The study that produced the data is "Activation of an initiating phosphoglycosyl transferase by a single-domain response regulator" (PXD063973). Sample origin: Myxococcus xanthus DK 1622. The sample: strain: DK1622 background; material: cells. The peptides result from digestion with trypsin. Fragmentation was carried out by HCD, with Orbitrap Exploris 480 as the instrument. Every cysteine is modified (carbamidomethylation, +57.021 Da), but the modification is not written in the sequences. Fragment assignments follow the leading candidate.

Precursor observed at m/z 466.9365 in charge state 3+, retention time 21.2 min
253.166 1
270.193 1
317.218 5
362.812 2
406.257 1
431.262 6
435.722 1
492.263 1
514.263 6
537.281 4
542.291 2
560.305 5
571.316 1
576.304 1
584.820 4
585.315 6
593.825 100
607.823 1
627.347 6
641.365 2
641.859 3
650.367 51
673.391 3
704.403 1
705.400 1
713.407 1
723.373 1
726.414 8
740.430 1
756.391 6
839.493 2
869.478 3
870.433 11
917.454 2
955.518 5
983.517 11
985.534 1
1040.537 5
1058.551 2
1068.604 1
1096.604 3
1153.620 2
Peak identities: 317.218: y3; 431.262: y4; 560.305: y5; 673.391: y6; 917.454: y8; 537.281: y9++; 593.825: y10++; 650.367: y11++; 726.414: b6; 839.493: b7; 542.291: y5-H2O; 584.820: y10-H2O++; 585.315: y10-NH3++; 641.365: y11-H2O++; 641.859: y11-NH3++; 270.193: internal-LR; 514.263: internal-LRED
Match: VILREDIENLGK - high
Calculated mass: 1397.7878 Da
Precursor error: -0.1 ppm
Bond coverage: 8 of 11
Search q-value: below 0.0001
Neutral mass: 1397.788 Da
Order taken from the database: E5-D6, L10-K12